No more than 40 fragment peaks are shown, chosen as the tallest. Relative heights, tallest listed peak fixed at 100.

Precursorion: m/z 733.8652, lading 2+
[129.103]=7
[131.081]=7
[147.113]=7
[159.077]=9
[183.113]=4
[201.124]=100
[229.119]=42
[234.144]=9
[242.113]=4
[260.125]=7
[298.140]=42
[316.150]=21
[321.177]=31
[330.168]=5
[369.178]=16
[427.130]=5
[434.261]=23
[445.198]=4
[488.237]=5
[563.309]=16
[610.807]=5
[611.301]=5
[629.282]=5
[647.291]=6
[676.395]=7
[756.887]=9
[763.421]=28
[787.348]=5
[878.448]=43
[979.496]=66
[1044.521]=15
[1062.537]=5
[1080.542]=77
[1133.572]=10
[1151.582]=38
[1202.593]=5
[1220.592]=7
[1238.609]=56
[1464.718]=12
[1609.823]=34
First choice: DLSATTDSLEISSK, 0.99
Chemical formula: C60H103N15O27
Calculated monoisotopic mass: 1465.7148 Da
Bond coverage: 12 of 13
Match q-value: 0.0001
Protein's organism: Trichoplusia ni
Observed mass: 1465.716 Da
Stretches of unproven order: D1-L2
Labelled peaks:
y1	147.113
y2	234.144
y3	321.177
y4	434.261
y5	563.309
y6	676.395
y7	763.421
y8	878.448
y9	979.496
y10	1080.542
y11	1151.582
y12	1238.609
b2	229.119
b3	316.150
b5	488.237
y1-18	129.103
y10-18	1062.537
y11-18	1133.572
y12-18	1220.592
y12-18^2	610.807
y12-17^2	611.301
b3-18	298.140
b4-18	369.178
a2	201.124
internal SA-28	131.081
internal SA	159.077
internal SAT-18	242.113
internal SAT	260.125
internal SLE	330.168

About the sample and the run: Species listed for the study: Spodoptera frugiperda and Trichoplusia ni. Recorded for this sample: strain: High Five; material: cells; extract: tryptic peptides, high pH reversed-phase prefractionated; method: MaxQuant Andromeda peak list, HCD FTMS. Protease: trypsin. Peaks come from MaxQuant's processed lists, in which most multiply charged fragments are given as 1+.